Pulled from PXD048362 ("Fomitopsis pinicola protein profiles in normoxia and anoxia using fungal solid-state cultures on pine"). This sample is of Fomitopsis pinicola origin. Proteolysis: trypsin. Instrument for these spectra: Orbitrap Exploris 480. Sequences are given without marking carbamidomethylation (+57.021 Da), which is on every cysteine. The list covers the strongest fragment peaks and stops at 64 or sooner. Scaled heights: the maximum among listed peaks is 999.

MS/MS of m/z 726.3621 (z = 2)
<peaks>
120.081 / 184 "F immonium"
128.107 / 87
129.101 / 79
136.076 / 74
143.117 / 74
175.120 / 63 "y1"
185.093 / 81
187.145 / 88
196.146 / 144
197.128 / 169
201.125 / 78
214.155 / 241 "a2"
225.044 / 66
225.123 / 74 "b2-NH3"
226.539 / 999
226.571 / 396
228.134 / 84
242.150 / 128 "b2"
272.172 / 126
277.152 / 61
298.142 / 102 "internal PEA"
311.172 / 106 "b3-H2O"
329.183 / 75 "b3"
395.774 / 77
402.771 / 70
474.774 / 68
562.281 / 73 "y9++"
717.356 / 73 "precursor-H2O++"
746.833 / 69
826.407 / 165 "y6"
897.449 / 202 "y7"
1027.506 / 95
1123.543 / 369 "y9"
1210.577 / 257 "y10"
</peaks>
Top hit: QLSPEAFEEVFR, strong
PTMs: none
Calculated monoisotopic mass: 1450.7092 Da
Error: +0.3 ppm
Explained intensity: 41%
Cleavages seen: 5 of 11
Order not shown by the fragments: Q1-L2, P4-E5, F7-F11